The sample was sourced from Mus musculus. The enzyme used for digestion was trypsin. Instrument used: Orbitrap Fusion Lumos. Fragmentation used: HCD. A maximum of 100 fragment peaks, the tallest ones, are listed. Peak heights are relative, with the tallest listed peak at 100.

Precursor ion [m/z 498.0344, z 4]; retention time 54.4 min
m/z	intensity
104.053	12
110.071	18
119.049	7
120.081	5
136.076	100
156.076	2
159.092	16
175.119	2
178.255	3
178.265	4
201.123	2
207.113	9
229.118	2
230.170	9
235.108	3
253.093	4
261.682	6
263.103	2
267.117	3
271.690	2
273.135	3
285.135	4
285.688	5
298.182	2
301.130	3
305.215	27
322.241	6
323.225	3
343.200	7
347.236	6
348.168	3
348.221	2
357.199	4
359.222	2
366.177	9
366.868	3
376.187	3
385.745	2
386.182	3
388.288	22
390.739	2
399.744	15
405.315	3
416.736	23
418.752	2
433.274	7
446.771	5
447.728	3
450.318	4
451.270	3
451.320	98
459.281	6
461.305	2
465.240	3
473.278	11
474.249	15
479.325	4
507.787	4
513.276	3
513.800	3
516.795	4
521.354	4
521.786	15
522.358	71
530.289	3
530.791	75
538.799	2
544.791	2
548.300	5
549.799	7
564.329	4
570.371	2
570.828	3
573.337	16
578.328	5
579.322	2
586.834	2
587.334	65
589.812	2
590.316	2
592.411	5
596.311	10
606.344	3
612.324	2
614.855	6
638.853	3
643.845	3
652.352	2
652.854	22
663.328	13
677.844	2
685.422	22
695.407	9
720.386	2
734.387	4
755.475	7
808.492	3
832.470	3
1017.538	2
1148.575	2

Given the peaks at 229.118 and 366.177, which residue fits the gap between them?
Gap of 137.059 observed, consistent with residue mass 137.059 for histidine (H).

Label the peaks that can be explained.
451.320 [y1 +K(tmtpro)], 522.358 [y2 +A], 261.682 [y2++], 685.422 [y3 +Y], 229.118 [b2 +LD], 366.177 [b3 +H], 399.744 [b4++ +K(tmtpro)], 473.278 [b5++ +F], 530.791 [b6++ +D], 587.334 [b7++ +L], 652.854 [b8++ +M], 734.387 [b9++ +Y], 348.168 [b3-H2O], 390.739 [b4-H2O++], 521.786 [b6-H2O++], 578.328 [b7-H2O++], 643.845 [b8-H2O++], 201.123 [a2], 207.113 [int. YA-CO], 235.108 [int. YA], 253.093 [int. DH], 263.103 [int. FD], 376.187 [int. FDL], 570.371 [int. HK(tmtpro)], 695.407 [int. K(tmtpro)FD], 808.492 [int. K(tmtpro)FDL], 832.470 [int. DHK(tmtpro)F], 104.053 [imm. M], 110.071 [imm. H], 120.081 [imm. F], 136.076 [imm. Y], 305.215 [tag ion]

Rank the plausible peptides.
- LDHK(tmtpro)FDLMYAK(tmtpro) (confidence 99%)

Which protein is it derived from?
Tubulin alpha chain-like 3 (Tubal3, Q3UX10), residues 398 to 408 (not unique: other genes encoding it, 7).